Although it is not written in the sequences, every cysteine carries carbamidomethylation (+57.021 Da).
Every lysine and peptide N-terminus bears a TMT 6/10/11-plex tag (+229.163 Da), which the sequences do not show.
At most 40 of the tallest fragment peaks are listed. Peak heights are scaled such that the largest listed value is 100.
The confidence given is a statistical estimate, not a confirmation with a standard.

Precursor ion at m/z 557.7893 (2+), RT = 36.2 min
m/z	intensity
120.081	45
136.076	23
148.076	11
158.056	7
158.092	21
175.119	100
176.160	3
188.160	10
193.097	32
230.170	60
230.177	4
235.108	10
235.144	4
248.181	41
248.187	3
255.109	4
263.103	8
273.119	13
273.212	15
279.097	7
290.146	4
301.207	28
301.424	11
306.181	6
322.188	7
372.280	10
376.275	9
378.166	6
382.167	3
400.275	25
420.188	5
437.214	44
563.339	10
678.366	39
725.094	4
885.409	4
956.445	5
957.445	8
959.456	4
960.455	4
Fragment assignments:
175.119 → y1 +R
290.146 → y2 +D
437.214 → y3 +F
301.207 → b1 +A
400.275 → b2 +V
563.339 → b3 +Y
678.366 → b4 +D
158.092 → y1-NH3
273.119 → y2-NH3
420.188 → y3-NH3
273.212 → a1
372.280 → a2
235.108 → int. DF-CO
263.103 → int. DF
279.097 → int. YD
378.166 → int. VYD
120.081 → Imm-F
136.076 → Imm-Y
230.170 → intact tag
Proposed sequence: AVYDFDR 0.99
PTMs: only the fixed ones; Elemental formula: C48[13C]4H76N11[15N]O15; Monoisotopic mass: 1113.5658 Da

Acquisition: Sampled organism(s): Mus musculus. Conditions of this sample: run type: fraction series; material: hippocampus; time: 12 months of age; extract: RIPA-insoluble fraction (8 M urea, 2% SDS); tmt mix: wild type and N40K transgenic; fraction: 36. Proteins were digested with trypsin. The fragmentation method was HCD, and the measurements were made on Q Exactive HF.